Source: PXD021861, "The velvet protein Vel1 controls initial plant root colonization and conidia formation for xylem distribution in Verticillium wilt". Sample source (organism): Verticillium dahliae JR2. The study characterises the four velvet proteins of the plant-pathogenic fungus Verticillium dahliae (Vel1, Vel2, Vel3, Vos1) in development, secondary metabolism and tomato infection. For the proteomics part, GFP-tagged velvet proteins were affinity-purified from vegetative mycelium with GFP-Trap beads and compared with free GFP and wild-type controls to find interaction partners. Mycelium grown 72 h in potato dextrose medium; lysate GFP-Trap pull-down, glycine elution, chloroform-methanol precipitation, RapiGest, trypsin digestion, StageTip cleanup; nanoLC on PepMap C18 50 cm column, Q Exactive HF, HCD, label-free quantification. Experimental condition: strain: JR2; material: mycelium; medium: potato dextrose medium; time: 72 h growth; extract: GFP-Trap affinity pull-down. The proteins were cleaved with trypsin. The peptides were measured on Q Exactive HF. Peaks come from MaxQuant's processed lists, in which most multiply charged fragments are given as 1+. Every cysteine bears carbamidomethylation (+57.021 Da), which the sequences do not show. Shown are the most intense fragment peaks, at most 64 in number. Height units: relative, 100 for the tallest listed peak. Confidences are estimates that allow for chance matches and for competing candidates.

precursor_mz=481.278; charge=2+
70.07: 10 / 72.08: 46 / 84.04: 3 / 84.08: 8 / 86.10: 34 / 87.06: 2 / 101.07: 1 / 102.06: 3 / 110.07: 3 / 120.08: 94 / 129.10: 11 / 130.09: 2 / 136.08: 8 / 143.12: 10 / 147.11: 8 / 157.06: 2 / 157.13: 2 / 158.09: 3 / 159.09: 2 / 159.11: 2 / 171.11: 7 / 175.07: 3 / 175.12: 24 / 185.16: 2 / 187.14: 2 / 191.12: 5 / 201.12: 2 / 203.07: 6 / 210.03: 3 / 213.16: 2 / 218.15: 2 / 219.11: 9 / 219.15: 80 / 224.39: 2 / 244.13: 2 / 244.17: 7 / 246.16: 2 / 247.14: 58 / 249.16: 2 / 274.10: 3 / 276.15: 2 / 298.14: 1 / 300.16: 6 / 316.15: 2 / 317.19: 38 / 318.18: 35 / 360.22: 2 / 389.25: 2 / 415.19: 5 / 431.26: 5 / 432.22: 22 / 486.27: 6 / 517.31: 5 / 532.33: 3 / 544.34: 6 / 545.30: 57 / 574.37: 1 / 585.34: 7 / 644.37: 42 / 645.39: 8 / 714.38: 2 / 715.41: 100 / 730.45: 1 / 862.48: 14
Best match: VFAVIDAAR [99%]
PTMs: none
Formula: C44H72N12O12
Calculated monoisotopic mass: 960.5393 Da
Bonds covered: 8 of 8
What each peak is: 175.12 is y1 +R; 246.16 is y2 +A; 317.19 is y3 +A; 432.22 is y4 +D; 545.30 is y5 +I; 644.37 is y6 +V; 715.41 is y7 +A; 862.48 is y8 +F; 247.14 is b2 +VF; 318.18 is b3 +A; 158.09 is y1-NH3; 415.19 is y4-NH3; 219.15 is a2; 143.12 is AV-CO internal; 171.11 is AV internal; 185.16 is VI-CO internal; 191.12 is FA-CO internal; 213.16 is VI internal; 219.11 is FA internal; 72.08 is imm. V; 86.10 is imm. L/I; 120.08 is imm. F